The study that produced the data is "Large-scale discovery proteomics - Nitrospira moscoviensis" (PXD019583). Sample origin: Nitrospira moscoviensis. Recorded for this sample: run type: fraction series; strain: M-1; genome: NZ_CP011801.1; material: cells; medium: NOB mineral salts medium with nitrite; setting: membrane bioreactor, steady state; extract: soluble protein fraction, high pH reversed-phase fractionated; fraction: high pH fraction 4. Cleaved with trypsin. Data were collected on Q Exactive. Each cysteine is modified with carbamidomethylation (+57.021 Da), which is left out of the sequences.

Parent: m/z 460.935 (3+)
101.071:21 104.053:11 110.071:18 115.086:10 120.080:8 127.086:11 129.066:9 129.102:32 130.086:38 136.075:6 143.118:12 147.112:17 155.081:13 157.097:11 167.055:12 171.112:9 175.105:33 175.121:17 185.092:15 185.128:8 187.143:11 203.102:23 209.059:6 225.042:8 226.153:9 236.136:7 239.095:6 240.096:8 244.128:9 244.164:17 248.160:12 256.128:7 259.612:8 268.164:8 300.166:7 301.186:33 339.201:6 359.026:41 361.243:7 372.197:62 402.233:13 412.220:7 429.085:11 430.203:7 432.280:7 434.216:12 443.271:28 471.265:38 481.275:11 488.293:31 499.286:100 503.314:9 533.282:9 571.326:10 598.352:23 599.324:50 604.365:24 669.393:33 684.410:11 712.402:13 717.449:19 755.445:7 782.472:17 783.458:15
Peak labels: y5 = 499.286, b3 = 372.197, b5 = 599.324, b4 = 471.265, y1-NH3 = 130.086, y7 = 669.393, y3 = 301.186, y1-H2O = 129.102, a4 = 443.271, y6 = 598.352, immonium Q = 101.071, y8 = 782.472, y2 = 244.164, y1 = 147.112, b6 = 712.402, y4 = 402.233, int GP = 155.081, int AV-CO = 143.118, int GP-CO = 127.086, y5-H2O = 481.275, a6 = 684.410, a5 = 571.326, int AV = 171.112, y2-H2O = 226.153, int AVP = 268.164, int LA = 185.128, b4++ = 236.136, b5++ = 300.166, int PTG = 256.128
Rank 1: RTNVQLAVPTGPK
Match confidence: very high
Share of listed intensity explained: 59%
Backbone bonds with an ion: 10 of 12
Species: Nitrospira moscoviensis
Precursor neutral mass: 1379.783 Da
Order not fixed by the main ion series: R1-N3